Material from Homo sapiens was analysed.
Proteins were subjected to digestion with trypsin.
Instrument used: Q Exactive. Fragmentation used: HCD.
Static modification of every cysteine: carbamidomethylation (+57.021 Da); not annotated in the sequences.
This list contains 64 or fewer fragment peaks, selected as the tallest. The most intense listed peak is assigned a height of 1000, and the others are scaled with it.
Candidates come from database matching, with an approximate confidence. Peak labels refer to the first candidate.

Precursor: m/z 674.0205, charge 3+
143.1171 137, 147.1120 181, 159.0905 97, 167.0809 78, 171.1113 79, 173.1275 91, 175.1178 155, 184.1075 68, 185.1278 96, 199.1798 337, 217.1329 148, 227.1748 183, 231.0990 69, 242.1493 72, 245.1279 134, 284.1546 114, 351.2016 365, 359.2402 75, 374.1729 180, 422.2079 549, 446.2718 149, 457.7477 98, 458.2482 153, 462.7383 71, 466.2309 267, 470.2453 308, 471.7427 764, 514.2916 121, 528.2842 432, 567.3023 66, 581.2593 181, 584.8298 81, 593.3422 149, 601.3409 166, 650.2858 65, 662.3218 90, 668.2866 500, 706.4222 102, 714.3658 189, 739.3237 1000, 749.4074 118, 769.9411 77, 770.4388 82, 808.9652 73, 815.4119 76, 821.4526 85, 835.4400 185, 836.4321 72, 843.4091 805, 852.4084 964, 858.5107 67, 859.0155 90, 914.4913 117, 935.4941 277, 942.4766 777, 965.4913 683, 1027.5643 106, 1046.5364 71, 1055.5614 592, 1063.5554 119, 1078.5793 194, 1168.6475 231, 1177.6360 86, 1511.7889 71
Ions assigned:
147.1120,y1
351.2016,y3
466.2309,y4
581.2593,y5
668.2866,y6
739.3237,y7
852.4084,y8
965.4913,y9
1078.5793,y10
1177.6360,y11
470.2453,b4
567.3023,b5
284.1546,b5²⁺
714.3658,b6
843.4091,b7
422.2079,b7²⁺
942.4766,b8
471.7427,b8²⁺
1055.5614,b9
528.2842,b9²⁺
1168.6475,b10
584.8298,b10²⁺
462.7383,b8-H2O²⁺
815.4119,a7
1027.5643,a9
185.1278,int IA
199.1798,int LI-CO
217.1329,int PF-CO
227.1748,int LI
245.1279,int PF
374.1729,int PFE
Peptide matches:
* QRGQPFEVLIIASDDGFK, 98%
Mods: none
Precursor error: -1.4 ppm
Intensity explained: 75%
Bonds covered: 13 of 17
Organism: Homo sapiens
Precursor neutral mass: 2019.040 Da
Peptide ends: one end was not made by the enzyme